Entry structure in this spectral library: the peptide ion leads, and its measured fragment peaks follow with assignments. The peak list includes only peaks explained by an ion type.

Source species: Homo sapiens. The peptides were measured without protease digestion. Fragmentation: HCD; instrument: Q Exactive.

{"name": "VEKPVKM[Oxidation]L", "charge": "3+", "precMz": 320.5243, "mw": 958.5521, "peaks": {"70.066": [33, "imm. P"],"72.082": [999, "imm. V"],"84.045": [19, "imm. E-H2O"],"84.081": [56, "imm. K-NH3"],"86.097": [174, "imm. L/I"],"102.055": [15, "imm. E"],"132.102": [31, "y_1"],"197.128": [12, "internal-PV"],"201.123": [20, "a_2"],"279.137": [20, "y_2"],"299.192": [17, "precursor-CH4SO+++"],"302.182": [21, "y_5++"],"325.225": [36, "internal-KPV"],"366.229": [26, "y_6++"],"407.231": [46, "y_3"],"421.744": [76, "y_7-H2O++"],"430.750": [61, "y_7++"],"472.260": [14, "internal-PVKM[Oxidation]"],"539.353": [52, "y_5-CH4SO"],"603.353": [178, "y_5"]}}
Confidence in the match: confident

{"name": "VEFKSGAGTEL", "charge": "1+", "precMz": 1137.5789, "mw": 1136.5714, "peaks": {"84.081": [347, "imm. K-NH3"],"86.097": [127, "imm. L/I"],"120.081": [116, "imm. F"],"229.118": [405, "b_2"],"276.171": [871, "internal-FK"],"344.191": [123, "internal-KSGA"],"376.188": [526, "b_3"],"504.284": [285, "b_4"],"591.315": [697, "b_5"],"616.297": [141, "y_7-H2O"],"630.324": [91, "b_6-H2O"],"631.313": [158, "b_6-NH3"],"634.305": [382, "y_7"],"648.336": [319, "b_6"],"691.379": [103, "a_7"],"701.363": [107, "b_7-H2O"],"719.372": [736, "b_7"],"762.398": [486, "y_8"],"776.393": [237, "b_8"],"859.432": [287, "b_9-H2O"],"877.442": [386, "b_9"],"891.453": [188, "y_9-H2O"],"909.468": [999, "y_9"],"988.468": [236, "b_10-H2O"],"1006.485": [712, "b_10"],"1038.518": [103, "y_10"],"1119.571": [826, "precursor-H2O"]}}
Confidence in the match: confident

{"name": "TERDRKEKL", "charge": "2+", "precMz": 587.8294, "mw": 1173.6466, "peaks": {"84.045": [48, "imm. E-H2O"],"84.081": [55, "imm. K-NH3"],"102.056": [18, "imm. E"],"260.197": [77, "y_2"],"387.199": [26, "b_3"],"393.714": [63, "b_6++"],"449.226": [19, "b_7-H2O++"],"458.237": [216, "b_7++"],"463.785": [16, "y_7-H2O++"],"472.787": [255, "y_7++"],"502.226": [157, "b_4"],"513.771": [120, "b_8-NH3++"],"517.337": [52, "y_4"],"522.284": [765, "b_8++"],"528.796": [16, "y_8-NH3++"],"578.826": [733, "precursor-H2O++"],"579.321": [999, "precursor-NH3++"],"658.327": [50, "b_5"],"673.438": [145, "y_5"],"788.462": [45, "y_6"],"898.436": [23, "b_7-NH3"]}}
Confidence in the match: confident

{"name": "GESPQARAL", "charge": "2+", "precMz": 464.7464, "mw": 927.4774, "peaks": {"70.066": [207, "imm. P"],"84.045": [47, "imm. E-H2O"],"86.097": [282, "imm. L/I"],"101.071": [55, "imm. Q"],"102.055": [64, "imm. E"],"132.102": [86, "y_1"],"157.097": [67, "internal-SP-CO"],"159.076": [248, "a_2"],"185.092": [66, "internal-SP"],"187.071": [517, "b_2"],"203.139": [35, "y_2"],"226.119": [63, "internal-PQ"],"256.093": [45, "b_3-H2O"],"274.103": [126, "b_3"],"279.671": [31, "y_5++"],"319.686": [66, "y_6-NH3++"],"328.198": [999, "y_6++"],"359.240": [59, "y_3"],"362.708": [223, "y_7-H2O++"],"371.714": [303, "y_7++"],"430.277": [230, "y_4"],"541.309": [47, "y_5-NH3"],"558.336": [234, "y_5"],"655.388": [590, "y_6"],"742.420": [297, "y_7"]}}
Confidence in the match: confident